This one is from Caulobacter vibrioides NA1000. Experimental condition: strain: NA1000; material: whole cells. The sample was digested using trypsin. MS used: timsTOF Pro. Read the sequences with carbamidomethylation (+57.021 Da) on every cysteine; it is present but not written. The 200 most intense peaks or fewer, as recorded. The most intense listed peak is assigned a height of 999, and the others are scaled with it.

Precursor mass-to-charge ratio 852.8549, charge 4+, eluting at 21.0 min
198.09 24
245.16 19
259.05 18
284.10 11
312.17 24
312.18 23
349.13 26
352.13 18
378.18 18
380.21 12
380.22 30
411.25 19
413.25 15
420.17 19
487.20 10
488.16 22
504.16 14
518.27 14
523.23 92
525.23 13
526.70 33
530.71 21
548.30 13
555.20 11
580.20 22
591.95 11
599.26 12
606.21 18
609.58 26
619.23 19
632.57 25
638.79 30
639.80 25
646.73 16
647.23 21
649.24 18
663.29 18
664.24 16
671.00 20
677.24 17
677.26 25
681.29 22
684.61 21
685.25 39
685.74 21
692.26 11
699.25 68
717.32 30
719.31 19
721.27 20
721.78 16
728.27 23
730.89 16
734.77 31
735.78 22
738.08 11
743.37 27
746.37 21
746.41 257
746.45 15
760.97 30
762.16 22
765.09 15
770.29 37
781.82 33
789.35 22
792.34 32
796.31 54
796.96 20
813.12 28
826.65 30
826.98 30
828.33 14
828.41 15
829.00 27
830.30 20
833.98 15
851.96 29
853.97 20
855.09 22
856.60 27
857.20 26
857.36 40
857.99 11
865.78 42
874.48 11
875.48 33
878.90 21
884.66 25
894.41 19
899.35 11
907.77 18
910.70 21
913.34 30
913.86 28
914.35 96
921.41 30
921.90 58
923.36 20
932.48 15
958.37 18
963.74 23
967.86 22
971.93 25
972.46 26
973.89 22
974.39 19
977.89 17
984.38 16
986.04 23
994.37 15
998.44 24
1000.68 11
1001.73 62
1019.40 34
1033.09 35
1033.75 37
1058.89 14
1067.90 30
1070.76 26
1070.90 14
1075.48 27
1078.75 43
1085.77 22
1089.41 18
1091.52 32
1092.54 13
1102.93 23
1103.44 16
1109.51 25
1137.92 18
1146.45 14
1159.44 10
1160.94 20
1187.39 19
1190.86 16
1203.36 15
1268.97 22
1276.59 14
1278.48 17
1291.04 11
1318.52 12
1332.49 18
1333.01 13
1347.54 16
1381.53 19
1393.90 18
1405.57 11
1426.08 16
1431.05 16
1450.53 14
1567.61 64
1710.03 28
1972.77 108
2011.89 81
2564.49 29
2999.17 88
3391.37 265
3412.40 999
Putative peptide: AGAAHDGTCSDCGHAVSGNFCANCGQPTHVHR (probable)
Modified residues: only the fixed ones
Elemental formula: C134H202N50O48S4
Monoisotopic mass: 3407.3785 Da
Mass error: +3.5 ppm
Explained intensity: 22%
Organism: Caulobacter vibrioides
Observed mass: 3407.390 Da
Order not shown by the fragments: A1-D6, G7-T8, C9-D11, C12-H14, S17-N19, A22-N23, P27-T28
Labelled peaks:
312.18	y2
411.25	y3
548.30	y4
746.41	y6
874.48	y7
1091.52	y9
1276.59	y11
638.79	y11++
792.34	y13++
921.41	y16++
2011.89	y18
789.35	y21+++
523.23	b6
681.29	b8
699.25	b14++
734.77	b15++
1567.61	b16
913.34	b19++
1972.77	b20
1159.44	b23++
826.65	b24+++
1431.05	b28++
1033.09	b30+++
1078.75	b31+++
663.29	b8-H2O
1450.53	b15-H2O
977.89	b20-H2O++
826.98	b24+++ M+1
1092.54	y9 M+1